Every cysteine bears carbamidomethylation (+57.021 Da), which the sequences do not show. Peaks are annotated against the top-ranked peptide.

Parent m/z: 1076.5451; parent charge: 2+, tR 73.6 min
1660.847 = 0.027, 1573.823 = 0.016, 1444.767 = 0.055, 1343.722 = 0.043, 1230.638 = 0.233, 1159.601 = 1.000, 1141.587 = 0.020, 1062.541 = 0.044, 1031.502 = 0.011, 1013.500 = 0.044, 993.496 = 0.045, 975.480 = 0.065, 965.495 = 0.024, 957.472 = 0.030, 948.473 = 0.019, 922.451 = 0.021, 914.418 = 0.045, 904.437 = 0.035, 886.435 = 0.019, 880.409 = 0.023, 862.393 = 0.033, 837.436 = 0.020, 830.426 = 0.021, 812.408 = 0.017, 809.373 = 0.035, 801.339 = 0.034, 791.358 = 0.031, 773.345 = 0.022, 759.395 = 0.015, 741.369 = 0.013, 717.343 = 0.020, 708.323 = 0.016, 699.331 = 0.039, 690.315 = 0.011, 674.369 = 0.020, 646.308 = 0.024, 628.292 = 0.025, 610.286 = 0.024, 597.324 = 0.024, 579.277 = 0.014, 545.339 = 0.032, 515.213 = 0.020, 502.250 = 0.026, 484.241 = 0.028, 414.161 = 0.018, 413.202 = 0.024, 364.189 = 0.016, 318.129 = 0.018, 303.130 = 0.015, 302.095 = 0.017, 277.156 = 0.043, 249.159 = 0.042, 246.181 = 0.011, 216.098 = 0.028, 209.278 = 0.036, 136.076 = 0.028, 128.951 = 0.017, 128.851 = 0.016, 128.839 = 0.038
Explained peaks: 246.181 y2+ +VK; 674.369 y6+; 837.436 y7+ +Y; 965.495 y8+ +Q; 1062.541 y9+ +P; 1159.601 y10+ +P; 1230.638 y11+ +A; 1343.722 y12+ +L; 1444.767 y13+ +T; 1573.823 y14+ +E; 1660.847 y15+ +S; 277.156 b2+ +LY; 364.189 b3+ +S; 579.277 b5+ +QS; 708.323 b6+ +E; 809.373 b7+ +T; 922.451 b8+ +L; 993.496 b9+ +A; 948.473 y8-NH3+; 1141.587 y10-H2O+; 886.435 y16-NH3++; 690.315 b6-H2O+; 791.358 b7-H2O+; 904.437 b8-H2O+; 975.480 b9-H2O+; 249.159 a2+; 216.098 SQ internal; 303.130 SQS internal; 318.129 SET internal; 136.076 imm Y
Leading candidate: LYSQSETLAPPQYEGEIVK
ID confidence: high, 99%
Theoretical neutral mass: 2151.0736 Da
Precursor mass error: +1.0 ppm
Share of listed intensity explained: 73%
Backbone bonds with an ion: 13 of 18
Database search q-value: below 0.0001
Measured neutral mass: 2151.076 Da
Order taken from the database: L1-Y2, E14-I17, V18-K19

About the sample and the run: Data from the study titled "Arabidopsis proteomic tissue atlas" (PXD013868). The sample was taken from Arabidopsis thaliana. Sample details: strain: Columbia-0; genotype: wild type. The digesting enzyme was trypsin. Instrument and fragmentation method: Q Exactive HF, HCD.